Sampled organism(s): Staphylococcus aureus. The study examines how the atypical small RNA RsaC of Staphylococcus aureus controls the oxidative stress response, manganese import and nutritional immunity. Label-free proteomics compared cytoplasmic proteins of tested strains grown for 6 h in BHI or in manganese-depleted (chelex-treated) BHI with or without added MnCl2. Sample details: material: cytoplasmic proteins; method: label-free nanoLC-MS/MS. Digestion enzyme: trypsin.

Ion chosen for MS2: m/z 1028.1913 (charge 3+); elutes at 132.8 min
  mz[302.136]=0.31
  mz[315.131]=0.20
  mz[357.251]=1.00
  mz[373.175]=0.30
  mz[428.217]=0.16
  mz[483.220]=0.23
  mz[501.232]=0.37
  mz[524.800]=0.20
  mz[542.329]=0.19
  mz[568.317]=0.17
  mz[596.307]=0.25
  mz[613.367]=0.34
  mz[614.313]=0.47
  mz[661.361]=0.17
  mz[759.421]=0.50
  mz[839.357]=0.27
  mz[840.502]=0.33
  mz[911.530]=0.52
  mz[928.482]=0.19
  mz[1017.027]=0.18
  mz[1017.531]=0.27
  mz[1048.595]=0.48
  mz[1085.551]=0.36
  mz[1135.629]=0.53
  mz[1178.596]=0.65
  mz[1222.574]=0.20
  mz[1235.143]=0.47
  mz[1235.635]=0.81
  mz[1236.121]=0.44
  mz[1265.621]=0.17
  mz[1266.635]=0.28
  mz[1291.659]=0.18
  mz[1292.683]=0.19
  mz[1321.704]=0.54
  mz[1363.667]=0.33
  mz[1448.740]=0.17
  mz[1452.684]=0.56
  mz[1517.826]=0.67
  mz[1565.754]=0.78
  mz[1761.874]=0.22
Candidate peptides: {"SVDAQIIGEHGDTELPVWSHANIAGQPLK": 0.99}
Chemical formula: C136H212N38O44 | Theoretical neutral mass: 3081.5520 Da | Explained intensity: 90% | Precursor neutral mass: 3081.552 Da | Order not fixed by the main ion series: S1-V2, G8-E9, G11-D12, T13-E14, P16-V17, N22-I23, G25-Q26, P27-K29
Fragment ions: 302.136: b3, 315.131: internal-DAQ, 357.251: y3, 373.175: b4, 428.217: internal-DAQI, 483.220: b5-18, 501.232: b5, 524.800: y10^2, 542.329: y5, 568.317: y11^2, 596.307: b6-18, 613.367: y6, 614.313: b6, 661.361: y12^2, 759.421: y14^2, 840.502: y8, 911.530: y9, 1017.027: y19^2, 1017.531: y19^2 iso1, 1048.595: y10, 1085.551: y20^2, 1135.629: y11, 1178.596: y22^2, 1222.574: b12, 1235.143: y23^2, 1235.635: y23^2 iso1, 1291.659: y24^2, 1321.704: y12, 1363.667: b26^2, 1448.740: y27^2, 1452.684: b14, 1517.826: y14, 1565.754: b15, 1761.874: b17